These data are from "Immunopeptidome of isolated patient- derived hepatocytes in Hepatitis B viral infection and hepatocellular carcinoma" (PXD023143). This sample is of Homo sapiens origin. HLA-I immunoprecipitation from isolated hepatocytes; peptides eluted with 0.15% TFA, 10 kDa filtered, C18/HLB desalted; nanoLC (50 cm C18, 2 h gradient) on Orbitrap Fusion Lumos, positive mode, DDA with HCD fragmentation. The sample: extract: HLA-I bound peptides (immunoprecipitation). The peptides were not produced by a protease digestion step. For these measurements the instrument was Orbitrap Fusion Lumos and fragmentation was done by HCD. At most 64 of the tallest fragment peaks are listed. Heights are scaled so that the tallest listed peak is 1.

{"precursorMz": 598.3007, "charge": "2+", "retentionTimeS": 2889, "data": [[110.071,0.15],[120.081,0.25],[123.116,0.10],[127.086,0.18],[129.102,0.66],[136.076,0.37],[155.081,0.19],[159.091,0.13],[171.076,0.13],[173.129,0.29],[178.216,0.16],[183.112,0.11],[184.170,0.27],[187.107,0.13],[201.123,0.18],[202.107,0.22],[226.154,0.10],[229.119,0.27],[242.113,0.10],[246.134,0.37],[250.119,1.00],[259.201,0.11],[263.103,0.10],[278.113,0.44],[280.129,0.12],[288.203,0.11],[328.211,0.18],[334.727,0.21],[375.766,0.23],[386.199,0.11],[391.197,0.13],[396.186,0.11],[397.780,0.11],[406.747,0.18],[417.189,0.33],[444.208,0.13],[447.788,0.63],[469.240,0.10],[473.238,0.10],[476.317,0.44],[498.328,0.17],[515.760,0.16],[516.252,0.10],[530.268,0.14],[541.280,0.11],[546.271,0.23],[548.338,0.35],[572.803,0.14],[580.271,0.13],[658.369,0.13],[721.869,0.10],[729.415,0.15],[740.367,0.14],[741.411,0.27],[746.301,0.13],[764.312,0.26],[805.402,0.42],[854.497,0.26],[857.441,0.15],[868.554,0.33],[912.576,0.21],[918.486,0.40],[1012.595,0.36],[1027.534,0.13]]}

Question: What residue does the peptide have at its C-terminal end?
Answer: The residue is phenylalanine (F).

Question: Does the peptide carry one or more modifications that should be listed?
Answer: Yes, oxidation on M4.

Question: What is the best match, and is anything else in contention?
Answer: NYIM[Oxidation]KIHNF (confident)

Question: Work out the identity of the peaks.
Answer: 280.13 -> y_2; 417.19 -> y_3; 530.27 -> y_4; 658.37 -> y_5; 805.40 -> y_6; 918.49 -> y_7; 541.28 -> y_8 2+; 278.11 -> b_2; 391.20 -> b_3; 515.76 -> b_8 2+; 263.10 -> y_2-NH3; 250.12 -> a_2; 110.07 -> immonium H; 120.08 -> immonium F; 136.08 -> immonium Y

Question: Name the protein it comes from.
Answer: Activity-dependent neuroprotector homeobox protein (ADNP, Q9H2P0), residues 479 to 487.

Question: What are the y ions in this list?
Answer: y2, y3, y4, y5, y6, y7 and y8.

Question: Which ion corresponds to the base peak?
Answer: m/z 250.119 is assigned as a_2, that is, the first 2 residues (NY), charge 1+, minus CO.

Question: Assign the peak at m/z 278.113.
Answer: The peak at m/z 278.113 comes from b_2, that is, the first 2 residues (NY), charge 1+.